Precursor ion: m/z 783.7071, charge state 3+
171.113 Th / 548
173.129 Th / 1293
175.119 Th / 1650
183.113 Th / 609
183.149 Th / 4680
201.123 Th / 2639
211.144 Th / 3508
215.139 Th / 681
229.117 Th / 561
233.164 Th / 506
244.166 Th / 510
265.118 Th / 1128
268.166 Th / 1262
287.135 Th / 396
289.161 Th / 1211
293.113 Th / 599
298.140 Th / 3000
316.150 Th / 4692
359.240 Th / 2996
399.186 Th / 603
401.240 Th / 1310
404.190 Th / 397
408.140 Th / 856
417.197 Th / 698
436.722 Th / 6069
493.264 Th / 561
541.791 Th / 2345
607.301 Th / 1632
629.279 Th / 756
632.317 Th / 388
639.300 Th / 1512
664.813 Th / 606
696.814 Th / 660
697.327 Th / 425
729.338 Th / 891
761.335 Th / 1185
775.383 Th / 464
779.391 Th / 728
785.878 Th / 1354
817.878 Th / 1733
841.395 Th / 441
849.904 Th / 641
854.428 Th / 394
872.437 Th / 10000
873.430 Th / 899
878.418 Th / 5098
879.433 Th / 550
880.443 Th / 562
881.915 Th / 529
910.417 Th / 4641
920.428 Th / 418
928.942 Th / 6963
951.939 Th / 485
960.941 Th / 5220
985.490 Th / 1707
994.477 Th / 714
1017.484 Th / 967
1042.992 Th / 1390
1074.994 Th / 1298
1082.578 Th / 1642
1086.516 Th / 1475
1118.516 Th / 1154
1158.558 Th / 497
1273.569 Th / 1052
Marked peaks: 175.12 y1 +R; 359.24 y3 +LA; 639.30 y10++; 696.81 y11++ +D; 761.34 y12++ +E; 817.88 y13++ +L; 881.92 y14++ +Q; 910.42 y15++ +G; 960.94 y16++ +T; 1017.48 y17++ +I; 1074.99 y18++ +D; 1118.52 y19++ +S; 201.12 b2 +LS; 316.15 b3 +D; 607.30 y10-CH4SO++; 664.81 y11-CH4SO++; 729.34 y12-CH4SO++; 785.88 y13-CH4SO++; 849.90 y14-CH4SO++; 878.42 y15-CH4SO++; 928.94 y16-CH4SO++; 951.94 y16-H2O++; 985.49 y17-CH4SO++; 1042.99 y18-CH4SO++; 1086.52 y19-CH4SO++; 183.11 b2-H2O; 298.14 b3-H2O; 173.13 a2; 287.14 int TGQ; 417.20 int SDIT
Match: LSDITGQLEDM[Oxidation]QERNEDLAR, firm
Molecular formula: C94H157N29O39S
Calculated mass: 2348.0914 Da
Share of listed intensity explained: 56%
Bond coverage: 12 of 19
Species: Caenorhabditis elegans
Precursor neutral mass: 2348.099 Da

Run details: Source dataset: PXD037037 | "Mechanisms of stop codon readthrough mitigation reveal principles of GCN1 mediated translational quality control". Organisms in this study: Caenorhabditis elegans and Homo sapiens. Protein cleavage by trypsin. The measurements used Q Exactive HF as the mass spectrometer and HCD for fragmentation.